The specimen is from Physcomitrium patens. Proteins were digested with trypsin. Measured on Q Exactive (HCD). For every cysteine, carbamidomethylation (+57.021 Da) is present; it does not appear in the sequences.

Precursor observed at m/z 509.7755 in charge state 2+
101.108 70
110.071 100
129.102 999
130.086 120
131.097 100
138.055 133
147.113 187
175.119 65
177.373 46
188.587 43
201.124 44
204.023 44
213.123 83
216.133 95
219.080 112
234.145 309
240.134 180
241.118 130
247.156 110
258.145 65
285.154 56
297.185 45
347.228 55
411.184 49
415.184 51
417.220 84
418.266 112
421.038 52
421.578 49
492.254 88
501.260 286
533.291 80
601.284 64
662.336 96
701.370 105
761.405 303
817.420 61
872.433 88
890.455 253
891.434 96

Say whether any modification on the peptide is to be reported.
The answer is no.

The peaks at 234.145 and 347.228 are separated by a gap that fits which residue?
Gap: 113.083 | Match: leucine or isoleucine (L/I) | Residue mass: 113.084

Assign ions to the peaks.
- 147.113: y1
- 234.145: y2
- 347.228: y3
- 418.266: y4
- 533.291: y5
- 662.336: y6
- 761.405: y7
- 890.455: y8
- 258.145: b2
- 601.284: b5
- 872.433: b8
- 129.102: y1-H2O
- 130.086: y1-NH3
- 216.133: y2-H2O
- 201.124: y4-NH3^2+
- 240.134: b2-H2O
- 241.118: b2-NH3
- 101.108: a1
- 501.260: precursor-NH3^2+
- 415.184: int. VEDA

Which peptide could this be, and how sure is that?
KEVEDALSK (99%)

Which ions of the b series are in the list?
b2, b5 and b8.

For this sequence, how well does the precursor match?
The error is +2.2 ppm, given a calculated m/z of 509.7744.